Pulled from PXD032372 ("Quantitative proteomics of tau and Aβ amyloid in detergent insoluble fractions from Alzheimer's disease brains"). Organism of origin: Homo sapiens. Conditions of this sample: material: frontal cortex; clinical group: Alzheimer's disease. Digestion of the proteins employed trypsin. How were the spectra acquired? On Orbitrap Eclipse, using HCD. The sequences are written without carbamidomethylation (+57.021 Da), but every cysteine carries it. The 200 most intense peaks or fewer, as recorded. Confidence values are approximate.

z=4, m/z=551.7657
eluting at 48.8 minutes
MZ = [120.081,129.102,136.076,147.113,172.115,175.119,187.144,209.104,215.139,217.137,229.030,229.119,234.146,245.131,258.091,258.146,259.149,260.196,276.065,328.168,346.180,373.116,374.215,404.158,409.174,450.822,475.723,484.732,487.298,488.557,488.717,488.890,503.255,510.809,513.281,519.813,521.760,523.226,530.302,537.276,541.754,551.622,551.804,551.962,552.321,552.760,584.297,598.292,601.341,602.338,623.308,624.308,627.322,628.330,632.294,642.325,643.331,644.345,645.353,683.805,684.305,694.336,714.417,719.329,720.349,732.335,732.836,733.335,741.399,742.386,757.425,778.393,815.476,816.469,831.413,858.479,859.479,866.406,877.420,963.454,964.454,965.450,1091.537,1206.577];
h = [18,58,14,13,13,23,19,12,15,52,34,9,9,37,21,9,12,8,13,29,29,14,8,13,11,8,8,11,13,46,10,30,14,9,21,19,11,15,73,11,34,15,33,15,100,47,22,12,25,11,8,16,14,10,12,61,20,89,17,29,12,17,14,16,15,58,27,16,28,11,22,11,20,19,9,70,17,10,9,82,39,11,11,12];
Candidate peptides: {"KGPVMEVPCDKPFSEEQAR": "99%"}
Calculated mass: 2203.0402 Da
Precursor mass error: -2.9 ppm
Share of listed intensity explained: 35%
Backbone bonds with an ion: 13 of 18
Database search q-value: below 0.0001
Protein match: Calcium/calmodulin-dependent protein kinase kinase 1 (CAMKK1, Q8N5S9)
Fragment matches: 120.08 (Imm-F) | 175.12 (y1) | 328.17 (internal PVM) | 373.12 (internal PCD) | 374.22 (y3) | 404.16 (internal CDK) | 488.56 (y12+++) | 488.89 (y12+++ 13C) | 503.26 (y4) | 513.28 (b5) | 537.28 (y9-H2O++) | 624.31 (b6-H2O) | 632.29 (y5) | 642.33 (b6) | 643.33 (b6 13C) | 683.81 (y11++) | 684.31 (y11++ 13C) | 719.33 (y6) | 732.34 (y12++) | 732.84 (y12++ 13C) | 733.34 (y12++ 13C2) | 741.40 (b7) | 866.41 (y7) | 963.45 (y8) | 964.45 (y8 13C) | 965.45 (y8 13C2) | 1091.54 (y9) | 1206.58 (y10)